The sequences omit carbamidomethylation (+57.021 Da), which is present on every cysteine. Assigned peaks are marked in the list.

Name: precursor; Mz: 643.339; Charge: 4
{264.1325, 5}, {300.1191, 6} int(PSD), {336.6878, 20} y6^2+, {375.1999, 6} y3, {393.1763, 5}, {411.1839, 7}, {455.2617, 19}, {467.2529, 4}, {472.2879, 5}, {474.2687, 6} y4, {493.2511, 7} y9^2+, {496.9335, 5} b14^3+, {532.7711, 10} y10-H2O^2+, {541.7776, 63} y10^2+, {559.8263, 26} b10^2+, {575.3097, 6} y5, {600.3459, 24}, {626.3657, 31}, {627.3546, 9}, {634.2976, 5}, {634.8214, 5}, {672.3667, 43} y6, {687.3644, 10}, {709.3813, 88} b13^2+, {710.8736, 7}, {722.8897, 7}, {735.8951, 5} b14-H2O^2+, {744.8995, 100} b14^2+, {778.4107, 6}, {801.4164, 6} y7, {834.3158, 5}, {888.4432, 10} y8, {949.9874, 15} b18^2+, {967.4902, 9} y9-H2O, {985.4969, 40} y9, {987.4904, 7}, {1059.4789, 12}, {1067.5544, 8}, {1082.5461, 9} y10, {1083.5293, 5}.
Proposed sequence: TPRPRPVVSQPSDAPPSEPTVAER 90%
Mods: none
Monoisotopic mass: 2569.3249 Da
Cleavages seen: 10 of 23
From protein: Uncharacterized protein (MXAN_5798, Q1D088)
Location: 163-186
Neutral mass: 2569.327 Da
Order not fixed by the main ion series: T1-Q10, P11-D13, A22-R24

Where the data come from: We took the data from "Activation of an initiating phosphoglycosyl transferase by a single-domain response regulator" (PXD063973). The sample derives from Myxococcus xanthus DK 1622. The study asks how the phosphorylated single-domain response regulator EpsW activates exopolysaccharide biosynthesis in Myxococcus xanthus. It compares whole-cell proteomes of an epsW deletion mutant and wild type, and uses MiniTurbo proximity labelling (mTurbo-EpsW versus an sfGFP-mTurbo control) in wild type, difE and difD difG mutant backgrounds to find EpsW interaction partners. The peptides come from proteins digested with trypsin. Spectra were acquired by HCD fragmentation; the instrument was Orbitrap Exploris 480.